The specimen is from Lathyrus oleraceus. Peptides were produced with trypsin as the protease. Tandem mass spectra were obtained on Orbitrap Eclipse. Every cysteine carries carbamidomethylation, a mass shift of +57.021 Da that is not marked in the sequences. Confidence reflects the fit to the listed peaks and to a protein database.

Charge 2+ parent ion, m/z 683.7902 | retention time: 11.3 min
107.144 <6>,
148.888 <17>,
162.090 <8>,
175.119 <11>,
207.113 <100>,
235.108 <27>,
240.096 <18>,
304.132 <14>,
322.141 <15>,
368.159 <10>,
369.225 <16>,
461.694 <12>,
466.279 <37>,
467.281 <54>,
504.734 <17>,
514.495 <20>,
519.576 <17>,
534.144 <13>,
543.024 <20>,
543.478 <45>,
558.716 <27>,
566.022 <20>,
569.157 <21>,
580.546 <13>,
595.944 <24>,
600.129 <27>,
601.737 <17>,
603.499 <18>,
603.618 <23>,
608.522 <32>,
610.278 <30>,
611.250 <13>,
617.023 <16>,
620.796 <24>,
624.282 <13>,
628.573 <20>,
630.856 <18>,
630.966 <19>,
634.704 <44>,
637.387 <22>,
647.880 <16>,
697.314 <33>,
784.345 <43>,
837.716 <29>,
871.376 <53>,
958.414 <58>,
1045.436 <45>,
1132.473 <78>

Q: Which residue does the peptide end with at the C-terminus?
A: Residue: arginine (R).

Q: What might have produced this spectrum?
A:
* SFSSSSSSSSSSSR, probability 0.99

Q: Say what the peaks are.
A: 175.119 y1+, 207.113 a2+, 235.108 b2+, 304.132 b3-H2O+, 322.141 b3+, 610.278 y6+, 697.314 y7+, 784.345 y8+, 871.376 y9+, 958.414 y10+, 1045.436 y11+, 1132.473 y12+

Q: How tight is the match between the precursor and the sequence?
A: The m/z should be 683.7895 in theory, so the error is +1.0 ppm.

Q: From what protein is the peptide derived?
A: Myelin-associated oligodendrocyte basic protein (KIW84_030383, A0A9D5ATV1, Pisum sativum), residues 113 to 126.

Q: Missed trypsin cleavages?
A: It has none.